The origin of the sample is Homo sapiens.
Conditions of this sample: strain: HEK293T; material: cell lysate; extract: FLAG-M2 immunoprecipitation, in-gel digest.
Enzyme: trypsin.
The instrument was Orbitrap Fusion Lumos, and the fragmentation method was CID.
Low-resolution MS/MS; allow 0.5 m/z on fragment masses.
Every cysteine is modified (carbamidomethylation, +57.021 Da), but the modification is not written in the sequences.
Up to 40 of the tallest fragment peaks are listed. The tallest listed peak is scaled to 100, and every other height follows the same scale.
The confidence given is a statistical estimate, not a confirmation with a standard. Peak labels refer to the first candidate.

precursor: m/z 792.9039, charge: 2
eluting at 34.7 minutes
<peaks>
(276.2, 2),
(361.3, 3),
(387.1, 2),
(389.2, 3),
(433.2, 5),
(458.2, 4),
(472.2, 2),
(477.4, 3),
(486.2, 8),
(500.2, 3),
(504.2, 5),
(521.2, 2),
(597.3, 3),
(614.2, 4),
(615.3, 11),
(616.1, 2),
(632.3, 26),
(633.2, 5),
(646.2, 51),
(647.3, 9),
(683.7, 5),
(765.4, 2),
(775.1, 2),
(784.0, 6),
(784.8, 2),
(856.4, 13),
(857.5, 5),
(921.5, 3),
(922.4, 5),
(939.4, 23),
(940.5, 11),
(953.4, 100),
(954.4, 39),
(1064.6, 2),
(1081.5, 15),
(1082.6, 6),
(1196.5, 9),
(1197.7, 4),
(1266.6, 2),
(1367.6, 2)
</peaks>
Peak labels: 276.2 b_3; 361.3 a_4; 389.2 b_4; 477.4 y_9++; 486.2 b_5-H2O; 504.2 b_5; 614.2 b_6-H2O; 615.3 b_6-NH3; 632.3 b_6; 633.2 b_6 isotope; 646.2 y_6; 647.3 y_6 isotope; 683.7 y_13++; 784.0 p-H2O++; 856.4 y_8; 857.5 y_8 isotope; 921.5 b_9-H2O; 922.4 b_9-NH3; 939.4 b_9; 940.5 b_9 isotope; 953.4 y_9; 954.4 y_9 isotope; 1081.5 y_10; 1082.6 y_10 isotope; 1196.5 y_11; 1197.7 y_11 isotope; 1266.6 b_12
Assignment: AFGLDQPPLPETSGR - confident
Modifications: none
Chemical formula: C70H109N19O23
Theoretical neutral mass: 1583.7944 Da
Precursor error: -0.7 ppm
Matched intensity: 92%
Bonds covered: 8 of 14
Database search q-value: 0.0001
Protein: NMDA receptor synaptonuclear signaling and neuronal migration factor (NSMF, Q6X4W1)
Residues: 181-195
Stretches of unproven order: A1-F2, P8-L9, P10-T12, S13-R15